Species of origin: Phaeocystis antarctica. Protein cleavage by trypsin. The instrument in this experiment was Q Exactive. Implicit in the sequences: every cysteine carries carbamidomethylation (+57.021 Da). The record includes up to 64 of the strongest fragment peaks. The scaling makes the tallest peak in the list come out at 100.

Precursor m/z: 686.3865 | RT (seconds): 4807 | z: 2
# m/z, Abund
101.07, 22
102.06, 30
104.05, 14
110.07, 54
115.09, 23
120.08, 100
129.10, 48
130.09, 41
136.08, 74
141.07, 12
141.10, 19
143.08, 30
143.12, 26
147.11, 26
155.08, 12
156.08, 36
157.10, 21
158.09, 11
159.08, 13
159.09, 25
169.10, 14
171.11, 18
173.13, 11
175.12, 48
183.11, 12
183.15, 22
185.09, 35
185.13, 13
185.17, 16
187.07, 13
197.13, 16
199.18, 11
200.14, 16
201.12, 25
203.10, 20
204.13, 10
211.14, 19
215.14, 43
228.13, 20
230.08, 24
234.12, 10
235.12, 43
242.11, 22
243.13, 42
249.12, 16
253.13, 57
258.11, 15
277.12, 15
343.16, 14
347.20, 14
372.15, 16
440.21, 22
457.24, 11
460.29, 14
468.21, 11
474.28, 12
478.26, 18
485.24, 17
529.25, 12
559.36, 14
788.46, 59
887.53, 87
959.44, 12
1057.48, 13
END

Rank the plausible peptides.
AADNIVTQVLTAR
Estimated confidence: 99%
Competing matches: none

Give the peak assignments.
887.53 y8
788.46 y7
175.12 y1
143.08 b2
115.09 a2
101.07 immonium Q
485.24 b5
372.15 b4
258.11 b3
347.20 y3
343.16 int. DNI
559.36 y5
460.29 y4
457.24 a5
468.21 b5-17
158.09 y1-17